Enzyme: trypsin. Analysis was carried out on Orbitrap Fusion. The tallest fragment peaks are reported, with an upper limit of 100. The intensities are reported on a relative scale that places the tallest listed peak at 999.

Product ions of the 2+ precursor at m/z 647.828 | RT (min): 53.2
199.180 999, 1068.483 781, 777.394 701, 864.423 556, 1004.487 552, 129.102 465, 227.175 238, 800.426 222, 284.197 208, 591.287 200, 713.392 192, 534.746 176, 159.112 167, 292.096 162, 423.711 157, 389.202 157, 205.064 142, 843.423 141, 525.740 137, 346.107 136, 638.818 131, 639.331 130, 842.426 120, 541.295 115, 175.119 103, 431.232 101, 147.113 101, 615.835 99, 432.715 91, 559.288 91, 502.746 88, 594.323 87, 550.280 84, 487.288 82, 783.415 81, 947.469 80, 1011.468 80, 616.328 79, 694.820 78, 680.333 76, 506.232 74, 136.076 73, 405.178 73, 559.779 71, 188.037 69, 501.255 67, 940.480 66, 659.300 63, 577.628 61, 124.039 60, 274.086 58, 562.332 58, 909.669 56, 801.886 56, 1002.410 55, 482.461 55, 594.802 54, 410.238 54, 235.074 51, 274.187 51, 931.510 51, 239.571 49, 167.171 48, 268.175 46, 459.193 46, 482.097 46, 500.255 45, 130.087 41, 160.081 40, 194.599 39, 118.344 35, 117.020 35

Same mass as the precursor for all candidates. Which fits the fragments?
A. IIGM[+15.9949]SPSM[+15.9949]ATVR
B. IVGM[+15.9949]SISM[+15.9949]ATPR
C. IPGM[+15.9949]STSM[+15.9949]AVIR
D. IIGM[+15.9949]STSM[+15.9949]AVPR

The answer is A.

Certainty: 99%
Fragment annotation: 175.12: y1 +R; 274.19: y2 +V; 680.33: y6; 777.39: y7 +P; 389.20: y7 2+; 864.42: y8 +S; 432.72: y8 2+; 1011.47: y9 +M[+15.9949]; 506.23: y9 2+; 1068.48: y10 +G; 534.75: y10 2+; 591.29: y11 2+ +I; 227.18: b2 +II; 284.20: b3 +G; 431.23: b4 +M[+15.9949]; 713.39: y7-CH4SO; 800.43: y8-CH4SO; 423.71: y8-H2O 2+; 1004.49: y10-CH4SO; 502.75: y10-CH4SO 2+; 525.74: y10-H2O 2+; 559.29: y11-CH4SO 2+; 500.26: b5-H2O; 199.18: a2; 638.82: precursor-H2O 2+; 205.06: internal GM[+15.9949]; 235.07: internal M[+15.9949]S; 274.09: internal GM[+15.9949]S-H2O; 292.10: internal GM[+15.9949]S; 405.18: internal IGM[+15.9949]S